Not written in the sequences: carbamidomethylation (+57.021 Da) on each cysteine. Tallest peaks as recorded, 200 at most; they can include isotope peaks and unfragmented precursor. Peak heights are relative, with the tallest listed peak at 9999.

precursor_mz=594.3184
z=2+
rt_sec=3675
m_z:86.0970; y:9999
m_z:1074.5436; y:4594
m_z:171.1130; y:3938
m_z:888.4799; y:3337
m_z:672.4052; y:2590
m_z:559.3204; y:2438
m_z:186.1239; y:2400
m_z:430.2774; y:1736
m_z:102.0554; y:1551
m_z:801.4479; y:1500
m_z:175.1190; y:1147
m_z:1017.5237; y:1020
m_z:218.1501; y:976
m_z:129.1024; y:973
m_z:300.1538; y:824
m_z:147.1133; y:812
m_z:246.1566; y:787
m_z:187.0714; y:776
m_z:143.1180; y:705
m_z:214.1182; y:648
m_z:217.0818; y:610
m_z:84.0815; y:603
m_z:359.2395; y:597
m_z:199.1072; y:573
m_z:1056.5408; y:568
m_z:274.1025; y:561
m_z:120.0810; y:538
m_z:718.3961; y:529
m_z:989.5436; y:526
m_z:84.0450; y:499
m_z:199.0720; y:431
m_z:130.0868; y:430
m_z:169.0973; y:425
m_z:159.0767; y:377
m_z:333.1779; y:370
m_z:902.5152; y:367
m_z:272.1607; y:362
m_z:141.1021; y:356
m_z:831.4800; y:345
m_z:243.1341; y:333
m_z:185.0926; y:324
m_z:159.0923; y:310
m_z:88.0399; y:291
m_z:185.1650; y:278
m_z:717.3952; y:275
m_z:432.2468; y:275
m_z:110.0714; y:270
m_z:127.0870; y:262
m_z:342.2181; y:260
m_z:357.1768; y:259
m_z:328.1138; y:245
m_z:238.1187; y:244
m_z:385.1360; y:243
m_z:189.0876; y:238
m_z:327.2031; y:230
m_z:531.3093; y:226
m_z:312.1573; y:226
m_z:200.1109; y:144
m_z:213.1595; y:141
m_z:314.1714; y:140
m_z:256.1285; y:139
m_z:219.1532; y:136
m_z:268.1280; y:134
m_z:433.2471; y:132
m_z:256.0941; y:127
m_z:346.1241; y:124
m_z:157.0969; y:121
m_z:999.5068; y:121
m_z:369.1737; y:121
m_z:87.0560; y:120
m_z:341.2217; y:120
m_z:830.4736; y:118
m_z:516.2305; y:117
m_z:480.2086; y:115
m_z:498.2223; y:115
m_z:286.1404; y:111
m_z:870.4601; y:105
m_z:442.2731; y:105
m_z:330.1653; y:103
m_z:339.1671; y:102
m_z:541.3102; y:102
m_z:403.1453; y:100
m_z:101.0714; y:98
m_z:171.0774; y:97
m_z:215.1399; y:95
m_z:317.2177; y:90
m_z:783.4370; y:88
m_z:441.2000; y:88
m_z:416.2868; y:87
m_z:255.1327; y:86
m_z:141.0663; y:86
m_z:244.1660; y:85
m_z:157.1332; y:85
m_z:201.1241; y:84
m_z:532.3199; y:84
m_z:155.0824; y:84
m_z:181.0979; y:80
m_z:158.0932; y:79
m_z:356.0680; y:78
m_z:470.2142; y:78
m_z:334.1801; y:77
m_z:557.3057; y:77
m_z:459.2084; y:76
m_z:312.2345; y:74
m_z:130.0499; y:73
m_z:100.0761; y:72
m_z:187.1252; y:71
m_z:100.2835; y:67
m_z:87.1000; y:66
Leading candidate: IGESELEALAR
ID confidence: near certain, 99%
PTMs: none; Theoretical neutral mass: 1186.6194 Da; Precursor error: +2.4 ppm; Bonds covered: 10 of 10; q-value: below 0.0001; Source protein: Leucine--tRNA ligase (leuS, A0A4Y4B777); Protein positions: 822-832
Peak identities: y1 175.1190; y2 246.1566; y3 359.2395; y4 430.2774; y5 559.3204; y6 672.4052; y7 801.4479; y8 888.4799; y9 1017.5237; y10 1074.5436; b2 171.1130; b3 300.1538; b5 516.2305; y1-17 158.0932; y3-17 342.2181; y5-18 541.3102; y7-18 783.4370; y9-18 999.5068; y10-18 1056.5408; b4-18 369.1737; b5-18 498.2223; a2 143.1180; a3 272.1607; internal-GE-28 159.0767; internal-GE 187.0714; internal-ES-28 189.0876; internal-ES-18 199.0720; internal-EL-28 215.1399; internal-ES 217.0818; internal-EL 243.1341; internal-GES-18 256.0941; internal-GES 274.1025; internal-SEL-18 312.1573; internal-LEA 314.1714; internal-ESE-18 328.1138; internal-SEL 330.1653; internal-ESE 346.1241; internal-GESE 403.1453; internal-ESEL 459.2084; immonium E-18 84.0450; immonium L/I 86.0970; immonium E 102.0554; immonium L/I isotope 87.1000
Probable second peptide in the scan: TPSAIWVVDAK, 2+, precursor 593.83. Ions: y1 147.1133; b2 199.1072; y2 218.1501; b3 286.1404; y3 333.1779; b4 357.1768; y4 432.2468; y6 717.3952; y7 830.4736

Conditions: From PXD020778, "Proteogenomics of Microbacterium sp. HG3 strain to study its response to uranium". The specimen is from Microbacterium sp. The enzyme used for digestion was trypsin. What were the spectra measured on? Q Exactive HF.